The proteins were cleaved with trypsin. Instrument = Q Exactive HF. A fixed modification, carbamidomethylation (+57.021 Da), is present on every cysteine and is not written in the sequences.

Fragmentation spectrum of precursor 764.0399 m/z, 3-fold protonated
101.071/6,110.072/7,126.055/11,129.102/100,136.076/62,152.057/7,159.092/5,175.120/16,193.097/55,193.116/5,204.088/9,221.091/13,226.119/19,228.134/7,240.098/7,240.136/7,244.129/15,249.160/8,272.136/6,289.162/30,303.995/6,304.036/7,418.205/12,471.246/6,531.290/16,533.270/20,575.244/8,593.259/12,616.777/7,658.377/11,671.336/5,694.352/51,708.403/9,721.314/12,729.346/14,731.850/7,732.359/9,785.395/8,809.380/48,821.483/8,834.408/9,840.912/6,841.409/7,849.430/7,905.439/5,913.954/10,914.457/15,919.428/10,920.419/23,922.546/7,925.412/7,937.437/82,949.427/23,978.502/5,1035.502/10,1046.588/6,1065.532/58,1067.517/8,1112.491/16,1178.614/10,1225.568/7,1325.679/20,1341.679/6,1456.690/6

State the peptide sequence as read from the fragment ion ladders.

From precursor m/z 764.0399 and charge 3+, the neutral mass comes to 2289.098 Da.

From the C-terminus, the y series, with water plus one proton (19.018) as its origin:
y1 175.120: +156.102 = R
y2 289.162: +114.042 = N
y3 418.205: +129.043 = E
y4 531.290: +113.085 = L/I
y5 694.352: +163.062 = Y
y6 809.380: +115.028 = D
y7 937.437: +128.057 = Q
y8 1065.532: +128.095 = K
y9 1178.614: +113.082 = L/I
y10 1341.679: +163.065 = Y
y11 1456.690: +115.011 = D
The last y ion falls 833.42 short of MH+, which corresponds to unidentified residues

The b-ion series, read from the N-terminus, with a start of 1.007 (one proton):
b2 221.091: +220.084 = a mass that would fit G + Y
b? 593.259: +372.168 = perhaps W + W
b? 721.314: +128.055 = Q
b? 834.408: +113.094 = L/I
b? 949.427: +115.019 = D
b? 1112.491: +163.064 = Y
b? 1225.568: +113.077 = L/I

Combined: {220.084}{372.168}QLDYLKQDYLENR. These steps give only the mass of each gap. L is written for L/I.

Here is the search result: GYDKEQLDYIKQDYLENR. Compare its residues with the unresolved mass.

GY weighs 220.085, for the gap of 220.084.
DKE weighs 372.164, for the gap of 372.168.
The peptide's calculated mass is 2289.091 Da.

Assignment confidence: 99%
Peak assignments:
101.071,Q immonium
136.076,Y immonium
175.120,y1
193.097,a2
221.091,b2
244.129,internal-DK
272.136,y2-NH3
289.162,y2
418.205,y3
531.290,y4
533.270,y8++
575.244,b5-H2O
593.259,b5
671.336,y10++
694.352,y5
721.314,b6
732.359,b12-H2O++
785.395,y12++
809.380,y6
834.408,b7
840.912,y13-NH3++
841.409,y13-NH3++ isotope
849.430,y13++
905.439,y14-NH3++
913.954,y14++
914.457,y14++ isotope
919.428,y7-H2O
920.419,y7-NH3
937.437,y7
949.427,b8
1035.502,y16++
1065.532,y8
1112.491,b9
1178.614,y9
1225.568,b10
1341.679,y10
1456.690,y11